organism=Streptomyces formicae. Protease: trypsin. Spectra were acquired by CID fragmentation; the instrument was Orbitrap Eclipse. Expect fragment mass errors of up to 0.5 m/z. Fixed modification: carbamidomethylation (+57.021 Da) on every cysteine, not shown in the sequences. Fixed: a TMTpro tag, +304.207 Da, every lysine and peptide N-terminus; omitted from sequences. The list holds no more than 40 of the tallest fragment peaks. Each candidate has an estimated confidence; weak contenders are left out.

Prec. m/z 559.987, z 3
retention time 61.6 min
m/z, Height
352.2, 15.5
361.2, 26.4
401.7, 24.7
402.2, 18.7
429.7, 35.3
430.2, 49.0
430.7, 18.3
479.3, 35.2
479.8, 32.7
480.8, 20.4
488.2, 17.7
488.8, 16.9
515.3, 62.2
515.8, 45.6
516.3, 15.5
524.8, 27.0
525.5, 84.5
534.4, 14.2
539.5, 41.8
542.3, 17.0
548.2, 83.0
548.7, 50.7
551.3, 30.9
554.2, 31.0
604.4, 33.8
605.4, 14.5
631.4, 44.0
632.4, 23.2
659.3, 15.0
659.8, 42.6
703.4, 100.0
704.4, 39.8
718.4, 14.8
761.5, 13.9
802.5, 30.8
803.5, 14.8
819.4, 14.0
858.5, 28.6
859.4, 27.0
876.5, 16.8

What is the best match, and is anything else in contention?
EGLVVGTSGNVSVR
Estimated confidence: 99%

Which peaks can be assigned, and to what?
y3 at 361.2, y6 at 631.4, y7 at 718.4, y8 at 819.4, y9 at 876.5, y10^2+ at 488.2, b3 at 604.4, b4 at 703.4, b5 at 802.5, b11^2+ at 659.8, y9-H2O at 858.5, b8-H2O^2+ at 515.3, precursor-H2O^3+ at 554.2, b3 isotope at 605.4, y6 isotope at 632.4, b4 isotope at 704.4, b5 isotope at 803.5

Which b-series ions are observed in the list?
b3, b4, b5 and b11.

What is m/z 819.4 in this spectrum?
Identity of m/z 819.4: y8 - the last 8 residues (TSGNVSVR), charge 1+.

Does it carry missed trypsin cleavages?
Missed cleavages: none.

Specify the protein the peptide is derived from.
Ribulose-5-phosphate 4-epimerase-related epimerase and aldolase (KY5_1763c, A0A291Q4W4), residues 41 to 54.